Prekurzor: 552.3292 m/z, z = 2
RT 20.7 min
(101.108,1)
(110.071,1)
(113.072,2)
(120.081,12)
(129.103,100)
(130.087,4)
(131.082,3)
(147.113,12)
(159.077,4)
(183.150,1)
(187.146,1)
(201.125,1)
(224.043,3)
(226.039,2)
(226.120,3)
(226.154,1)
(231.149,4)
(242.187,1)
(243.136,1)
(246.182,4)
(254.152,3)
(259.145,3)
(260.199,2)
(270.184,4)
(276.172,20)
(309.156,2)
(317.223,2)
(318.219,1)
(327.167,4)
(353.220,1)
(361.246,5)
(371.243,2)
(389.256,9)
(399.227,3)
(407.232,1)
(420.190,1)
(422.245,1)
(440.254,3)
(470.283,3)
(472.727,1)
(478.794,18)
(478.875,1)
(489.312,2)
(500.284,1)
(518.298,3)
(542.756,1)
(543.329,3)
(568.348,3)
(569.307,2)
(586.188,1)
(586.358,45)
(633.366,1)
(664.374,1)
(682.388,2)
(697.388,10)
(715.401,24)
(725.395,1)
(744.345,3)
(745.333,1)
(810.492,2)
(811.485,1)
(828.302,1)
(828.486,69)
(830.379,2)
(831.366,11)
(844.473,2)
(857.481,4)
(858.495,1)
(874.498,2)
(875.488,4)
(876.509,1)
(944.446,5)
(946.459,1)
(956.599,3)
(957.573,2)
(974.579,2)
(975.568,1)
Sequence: FKIEPQTLK - 0.99
Mods: none
Calculated mass: 1102.6386 Da
Mass error: +4.7 ppm
Backbone bonds with an ion: 7 of 8
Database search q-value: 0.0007
Protein: tRNA nucleotidyltransferase (CCA-adding enzyme) (SAMN02745219_01993, A0A1M6HEQ0)
Observed mass: 1102.644 Da
Peptide ends: one end was not made by the enzyme
Identified fragments:
147.11 → y1
260.20 → y2
361.25 → y3
586.36 → y5
715.40 → y6
828.49 → y7
478.79 → y8 2+
276.17 → b2
389.26 → b3
518.30 → b4
129.10 → y1-H2O
130.09 → y1-NH3
242.19 → y2-H2O
568.35 → y5-H2O
697.39 → y6-H2O
470.28 → y8-NH3 2+
259.15 → b2-NH3
371.24 → b3-H2O
500.28 → b4-H2O
725.40 → b6-H2O
543.33 → precursor-H2O 2+
226.12 → int PQ
243.14 → int IE
309.16 → int PQT-H2O
327.17 → int PQT
440.25 → int PQTL
101.11 → imm K
120.08 → imm F

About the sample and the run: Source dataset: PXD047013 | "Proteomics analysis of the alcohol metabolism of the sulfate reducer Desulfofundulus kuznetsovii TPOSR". The sample originates from Desulfofundulus sp. TPOSR. Recorded for this sample: strain: TPOSR (DSM 110707); genome: GCF_011393055.1; material: cells; treatment: lactate (20 mM) as electron donor; time: mid-exponential phase. Enzymatic digestion was performed using trypsin. The spectra come from Orbitrap Exploris 480, and fragmentation was by HCD.